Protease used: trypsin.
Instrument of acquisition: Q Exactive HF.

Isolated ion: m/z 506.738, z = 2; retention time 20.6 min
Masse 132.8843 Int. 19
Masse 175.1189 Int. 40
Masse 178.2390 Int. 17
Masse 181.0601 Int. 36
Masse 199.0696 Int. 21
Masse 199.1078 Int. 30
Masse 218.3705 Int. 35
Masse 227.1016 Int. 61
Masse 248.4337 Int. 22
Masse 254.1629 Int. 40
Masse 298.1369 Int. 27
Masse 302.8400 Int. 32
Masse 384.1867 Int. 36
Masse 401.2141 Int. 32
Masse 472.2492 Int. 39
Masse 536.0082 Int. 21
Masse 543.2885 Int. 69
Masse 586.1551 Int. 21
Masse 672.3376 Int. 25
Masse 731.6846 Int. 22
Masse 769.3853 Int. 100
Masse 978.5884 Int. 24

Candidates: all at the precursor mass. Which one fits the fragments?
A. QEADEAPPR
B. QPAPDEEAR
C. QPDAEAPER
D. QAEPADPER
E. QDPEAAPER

Option: E; peptide: QDPEAAPER. In terms of matched b and y ions, the counts are 1 for A, 1 for B, 4 for C, 2 for D and 6 for E.

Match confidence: 0.99
Interpreted peaks:
- 175.12: y1
- 199.11: int. PE-CO
- 227.10: int. PE
- 384.19: y3-NH3
- 401.21: y3
- 472.25: y4
- 543.29: y5
- 672.34: y6
- 769.39: y7